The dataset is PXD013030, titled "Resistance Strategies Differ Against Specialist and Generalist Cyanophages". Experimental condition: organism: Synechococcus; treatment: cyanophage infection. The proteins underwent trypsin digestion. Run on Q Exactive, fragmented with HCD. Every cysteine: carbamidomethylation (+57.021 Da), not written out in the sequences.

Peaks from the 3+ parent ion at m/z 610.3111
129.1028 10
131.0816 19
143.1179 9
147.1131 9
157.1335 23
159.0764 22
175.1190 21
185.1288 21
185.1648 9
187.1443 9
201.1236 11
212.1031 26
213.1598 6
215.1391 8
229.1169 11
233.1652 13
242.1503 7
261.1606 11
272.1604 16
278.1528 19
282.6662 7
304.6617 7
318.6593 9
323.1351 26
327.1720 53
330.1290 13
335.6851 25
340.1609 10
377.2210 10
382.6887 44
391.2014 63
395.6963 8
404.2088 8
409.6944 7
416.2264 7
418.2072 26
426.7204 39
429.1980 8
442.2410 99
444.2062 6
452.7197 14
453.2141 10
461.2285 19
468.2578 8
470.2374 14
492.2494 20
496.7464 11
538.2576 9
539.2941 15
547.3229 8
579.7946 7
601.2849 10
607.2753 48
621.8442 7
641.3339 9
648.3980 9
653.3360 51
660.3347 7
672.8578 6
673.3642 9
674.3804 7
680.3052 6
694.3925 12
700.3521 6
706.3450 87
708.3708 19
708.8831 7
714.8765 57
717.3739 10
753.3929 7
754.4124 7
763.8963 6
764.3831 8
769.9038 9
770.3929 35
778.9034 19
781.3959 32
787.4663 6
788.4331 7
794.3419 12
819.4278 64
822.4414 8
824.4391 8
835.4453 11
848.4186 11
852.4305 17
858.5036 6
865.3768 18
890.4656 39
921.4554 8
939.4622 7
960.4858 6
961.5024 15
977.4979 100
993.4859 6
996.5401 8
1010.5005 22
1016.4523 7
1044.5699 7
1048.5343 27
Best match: GRLDPNQASALVDDVMK
Match confidence: high
Modifications: none | Formula: C76H129N23O27S | Theoretical neutral mass: 1827.9149 Da | Mass error: -1.9 ppm | Share of listed intensity explained: 65% | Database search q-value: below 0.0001 | Precursor neutral mass: 1827.911 Da
Fragment annotation:
mz,ion
129.1028,y1-H2O
131.0816,internal AS-CO
147.1131,y1
157.1335,internal AL-CO
159.0764,internal AS
185.1288,internal AL
185.1648,internal LV-CO
201.1236,internal LD-CO
212.1031,internal PN
213.1598,internal LV
229.1169,internal LD
272.1604,internal SAL
278.1528,y2
318.6593,b6-NH3^2
327.1720,b6^2
330.1290,internal VDD
340.1609,internal PNQ
377.2210,y3
382.6887,b7-NH3^2
391.2014,b7^2
418.2072,b8-NH3^2
426.7204,b8^2
429.1980,internal VDDV
442.2410,b4
461.2285,b9-H2O^2
470.2374,b9^2
492.2494,y4
496.7464,b10-H2O^2
539.2941,b5
579.7946,y11-H2O^2
607.2753,y5
653.3360,b6
660.3347,b13-H2O^2
706.3450,y6
781.3959,b7
819.4278,y7
824.4391,a8
852.4305,b8
890.4656,y8
921.4554,b9-H2O
939.4622,b9
977.4979,y9
1010.5005,b10
1048.5343,y10